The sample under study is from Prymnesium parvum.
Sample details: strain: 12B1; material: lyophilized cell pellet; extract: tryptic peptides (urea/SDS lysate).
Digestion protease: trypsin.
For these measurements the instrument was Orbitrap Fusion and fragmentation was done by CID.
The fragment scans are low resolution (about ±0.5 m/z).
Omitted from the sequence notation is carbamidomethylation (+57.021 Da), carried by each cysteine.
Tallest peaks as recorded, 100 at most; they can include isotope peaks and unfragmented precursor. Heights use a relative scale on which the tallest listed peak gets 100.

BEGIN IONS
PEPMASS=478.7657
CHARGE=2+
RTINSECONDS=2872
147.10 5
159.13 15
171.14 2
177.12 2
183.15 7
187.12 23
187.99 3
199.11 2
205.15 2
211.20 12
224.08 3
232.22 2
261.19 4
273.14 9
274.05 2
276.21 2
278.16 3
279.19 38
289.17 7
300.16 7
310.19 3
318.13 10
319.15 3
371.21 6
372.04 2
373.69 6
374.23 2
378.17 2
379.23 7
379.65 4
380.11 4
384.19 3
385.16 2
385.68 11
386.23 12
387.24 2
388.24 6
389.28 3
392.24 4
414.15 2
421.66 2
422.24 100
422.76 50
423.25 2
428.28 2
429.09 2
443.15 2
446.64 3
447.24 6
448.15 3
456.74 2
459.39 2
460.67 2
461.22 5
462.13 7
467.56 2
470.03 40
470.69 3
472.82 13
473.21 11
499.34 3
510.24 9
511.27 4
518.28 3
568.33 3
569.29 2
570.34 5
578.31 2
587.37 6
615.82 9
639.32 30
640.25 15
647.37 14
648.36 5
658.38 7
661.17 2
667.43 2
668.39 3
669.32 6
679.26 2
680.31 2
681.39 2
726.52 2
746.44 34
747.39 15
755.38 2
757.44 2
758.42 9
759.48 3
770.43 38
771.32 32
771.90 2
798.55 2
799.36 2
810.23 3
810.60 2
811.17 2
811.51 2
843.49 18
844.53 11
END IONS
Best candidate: LPVEEIEK (confident, 99%)
Modifications: none
Formula: C43H73N9O15
Theoretical neutral mass: 955.5226 Da
Bonds covered: 7 of 7
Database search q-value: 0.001
Source protein: Cysteinyl-tRNA ligase anticodon binding domain-containing protein (AB1Y20_007417, A0AB34IW13)
Observed mass: 955.517 Da
Fragment assignments: 147.10 y1, 518.28 y4, 647.37 y5, 746.44 y6, 843.49 y7, 422.24 y7++, 211.20 b2, 310.19 b3, 568.33 b5, 681.39 b6, 810.60 b7, 183.15 a2, 470.03 prec-H2O++, 648.36 y5 isotope, 747.39 y6 isotope, 844.53 y7 isotope